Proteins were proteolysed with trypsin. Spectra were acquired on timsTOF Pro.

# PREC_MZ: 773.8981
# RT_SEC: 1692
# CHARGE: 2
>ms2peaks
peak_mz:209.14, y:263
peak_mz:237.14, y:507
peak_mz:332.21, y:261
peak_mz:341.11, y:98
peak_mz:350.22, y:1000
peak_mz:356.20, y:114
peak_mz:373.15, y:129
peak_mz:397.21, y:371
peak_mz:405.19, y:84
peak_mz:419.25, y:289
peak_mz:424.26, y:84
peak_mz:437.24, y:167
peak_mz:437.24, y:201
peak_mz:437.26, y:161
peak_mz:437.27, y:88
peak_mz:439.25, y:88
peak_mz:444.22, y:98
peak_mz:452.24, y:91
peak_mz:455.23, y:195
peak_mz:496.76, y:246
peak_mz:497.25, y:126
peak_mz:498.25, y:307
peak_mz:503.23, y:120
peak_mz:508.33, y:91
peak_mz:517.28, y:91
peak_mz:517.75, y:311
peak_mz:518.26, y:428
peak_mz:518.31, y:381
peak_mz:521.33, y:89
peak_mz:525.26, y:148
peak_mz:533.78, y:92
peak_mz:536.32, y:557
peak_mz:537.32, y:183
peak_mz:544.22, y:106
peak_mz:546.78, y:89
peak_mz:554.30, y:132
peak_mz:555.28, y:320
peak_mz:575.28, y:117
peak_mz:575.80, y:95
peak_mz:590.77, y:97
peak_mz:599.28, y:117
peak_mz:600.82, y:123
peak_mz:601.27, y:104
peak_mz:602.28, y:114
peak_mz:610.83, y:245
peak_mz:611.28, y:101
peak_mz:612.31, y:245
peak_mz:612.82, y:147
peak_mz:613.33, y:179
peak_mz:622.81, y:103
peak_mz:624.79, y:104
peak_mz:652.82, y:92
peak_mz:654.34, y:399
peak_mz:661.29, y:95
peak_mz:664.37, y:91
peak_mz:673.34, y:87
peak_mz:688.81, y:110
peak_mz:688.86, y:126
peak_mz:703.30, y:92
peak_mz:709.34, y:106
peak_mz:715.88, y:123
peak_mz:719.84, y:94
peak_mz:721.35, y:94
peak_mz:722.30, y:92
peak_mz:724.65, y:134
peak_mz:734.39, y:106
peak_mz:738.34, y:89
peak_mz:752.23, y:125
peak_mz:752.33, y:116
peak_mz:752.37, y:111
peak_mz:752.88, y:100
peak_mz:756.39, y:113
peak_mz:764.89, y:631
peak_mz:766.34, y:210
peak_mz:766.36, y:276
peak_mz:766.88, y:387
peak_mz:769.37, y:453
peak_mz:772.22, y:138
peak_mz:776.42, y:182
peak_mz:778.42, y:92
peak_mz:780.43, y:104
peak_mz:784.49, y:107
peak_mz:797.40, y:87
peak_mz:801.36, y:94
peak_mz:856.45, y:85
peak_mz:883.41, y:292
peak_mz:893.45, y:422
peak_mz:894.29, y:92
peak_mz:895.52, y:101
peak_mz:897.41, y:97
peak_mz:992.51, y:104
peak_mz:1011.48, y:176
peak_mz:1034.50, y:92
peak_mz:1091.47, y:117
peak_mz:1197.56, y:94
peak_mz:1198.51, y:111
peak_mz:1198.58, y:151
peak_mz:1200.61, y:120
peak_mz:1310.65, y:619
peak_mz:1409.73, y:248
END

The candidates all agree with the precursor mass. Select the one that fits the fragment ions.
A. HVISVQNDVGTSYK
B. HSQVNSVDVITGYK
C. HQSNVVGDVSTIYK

HVISVQNDVGTSYK, candidate A. Totals of matched b and y ions: 22 for A, 2 for B and 1 for C.

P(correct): 99%
Fragment ions:
397.21 → y3
498.25 → y4
555.28 → y5
654.34 → y6
769.37 → y7
883.41 → y8
1011.48 → y9
1197.56 → y11
599.28 → y11^2
1310.65 → y12
1409.73 → y13
237.14 → b2
350.22 → b3
437.26 → b4
536.32 → b5
664.37 → b6
778.42 → b7
893.45 → b8
992.51 → b9
496.76 → b9^2
525.26 → b10^2
575.80 → b11^2
546.78 → y10-H2O^2
590.77 → y11-NH3^2
332.21 → b3-H2O
419.25 → b4-H2O
518.31 → b5-H2O
209.14 → a2
764.89 → p-H2O^2